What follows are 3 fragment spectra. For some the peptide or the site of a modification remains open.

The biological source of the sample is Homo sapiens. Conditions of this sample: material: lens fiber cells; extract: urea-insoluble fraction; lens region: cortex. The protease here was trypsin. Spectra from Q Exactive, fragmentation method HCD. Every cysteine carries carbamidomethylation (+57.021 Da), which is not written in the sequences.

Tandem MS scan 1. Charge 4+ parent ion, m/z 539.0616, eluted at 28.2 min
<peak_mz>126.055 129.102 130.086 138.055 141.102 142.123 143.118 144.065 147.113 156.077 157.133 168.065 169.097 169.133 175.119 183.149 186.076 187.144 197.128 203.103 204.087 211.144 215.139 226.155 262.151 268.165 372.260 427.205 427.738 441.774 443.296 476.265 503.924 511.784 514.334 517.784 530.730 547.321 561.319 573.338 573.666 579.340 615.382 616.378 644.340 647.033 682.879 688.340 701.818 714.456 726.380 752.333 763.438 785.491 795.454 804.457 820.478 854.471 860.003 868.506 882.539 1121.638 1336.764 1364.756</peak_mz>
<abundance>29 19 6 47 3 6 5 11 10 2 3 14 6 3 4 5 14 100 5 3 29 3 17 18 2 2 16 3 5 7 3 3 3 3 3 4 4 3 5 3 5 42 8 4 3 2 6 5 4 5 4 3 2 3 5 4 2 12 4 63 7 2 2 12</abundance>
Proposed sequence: not identified

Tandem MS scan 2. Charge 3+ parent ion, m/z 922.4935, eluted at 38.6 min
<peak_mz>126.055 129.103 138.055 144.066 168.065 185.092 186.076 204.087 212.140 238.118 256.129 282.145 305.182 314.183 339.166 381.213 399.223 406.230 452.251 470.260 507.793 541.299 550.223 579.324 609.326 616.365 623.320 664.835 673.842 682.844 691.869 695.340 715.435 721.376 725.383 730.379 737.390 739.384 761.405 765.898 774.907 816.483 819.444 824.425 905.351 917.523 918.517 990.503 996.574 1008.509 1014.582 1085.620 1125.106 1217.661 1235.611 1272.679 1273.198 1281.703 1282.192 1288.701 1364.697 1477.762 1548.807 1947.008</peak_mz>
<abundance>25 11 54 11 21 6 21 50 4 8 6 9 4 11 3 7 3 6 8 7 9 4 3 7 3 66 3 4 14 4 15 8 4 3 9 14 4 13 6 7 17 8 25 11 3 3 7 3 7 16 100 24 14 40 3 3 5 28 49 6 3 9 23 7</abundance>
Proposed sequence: GKGAPPAGTSPSPGTTLAPTTVPITSAK plus O-linked sugar of composition HexNAc1 (+203.079 Da), site not determined - strong, 90%
Matched peaks:
y3 305.182
y4 406.230
y6 616.365
y7 715.435
y8 816.483
y9 917.523
y10 1014.582
y10^2+ 507.793
y11 1085.620
y24^2+ 1125.106
b4 314.183
b7 579.324
b9 737.390
b10 824.425
b12 1008.509
b16^2+ 682.844
b17 1477.762
b17^2+ 739.384
b18 1548.807
b18^2+ 774.907
b22 1947.008
y1-H2O 129.103
y10-H2O 996.574
b12-H2O 990.503
b15-H2O^2+ 623.320
b16-H2O^2+ 673.842
b17-H2O^2+ 730.379
b18-H2O^2+ 765.898
ox HexNAc fragment 138.055
ox HexNAc fragment 144.066
ox HexNAc-2H2O 168.065
ox HexNAc-H2O 186.076
ox HexNAc 204.087
Y0^2+ 1281.703
SP internal 185.092
PGT-H2O internal 238.118
PGT internal 256.129
PSP internal 282.145
PSPG internal 339.166
PTTV internal 399.223
PGTTL internal 470.260
PGTTLA internal 541.299

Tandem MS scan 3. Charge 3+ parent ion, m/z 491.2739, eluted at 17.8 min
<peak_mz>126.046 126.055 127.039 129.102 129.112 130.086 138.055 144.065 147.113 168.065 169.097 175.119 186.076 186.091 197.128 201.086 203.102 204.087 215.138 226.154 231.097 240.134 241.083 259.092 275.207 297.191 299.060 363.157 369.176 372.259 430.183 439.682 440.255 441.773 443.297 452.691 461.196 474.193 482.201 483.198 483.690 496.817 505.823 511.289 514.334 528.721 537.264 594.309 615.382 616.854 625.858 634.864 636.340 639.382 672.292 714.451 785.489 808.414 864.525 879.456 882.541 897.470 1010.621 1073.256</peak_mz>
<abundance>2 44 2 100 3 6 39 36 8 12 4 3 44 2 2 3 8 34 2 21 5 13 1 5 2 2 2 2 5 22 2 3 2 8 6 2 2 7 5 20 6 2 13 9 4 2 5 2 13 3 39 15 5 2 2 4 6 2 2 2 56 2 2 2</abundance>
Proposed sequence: EEKPAVT[Glycan:O-HexNAc1]AAPKK - strong, 90%
Matched peaks:
y1 147.113
y2 275.207
y3 372.259
y4 443.297
y5 514.334
y6 615.382
y7 714.451
y8 785.489
y9 882.541
y9^2+ 441.773
y10^2+ 505.823
b2 259.092
b9 897.470
y1-H2O 129.102
y1-NH3 130.086
y9-H2O 864.525
y10-H2O^2+ 496.817
b2-H2O 241.083
b3-H2O 369.176
b5-H2O 537.264
b6-H2O 636.340
b8-H2O 808.414
b9-H2O 879.456
a2 231.097
ox HexNAc fragment 138.055
ox HexNAc fragment 144.065
ox HexNAc-2H2O 168.065
ox HexNAc-H2O 186.076
ox HexNAc 204.087
Y0^2+ 634.864
PA internal 169.097
KP internal 226.154
AAP internal 240.134
KPA internal 297.191
PAVTAA internal 511.289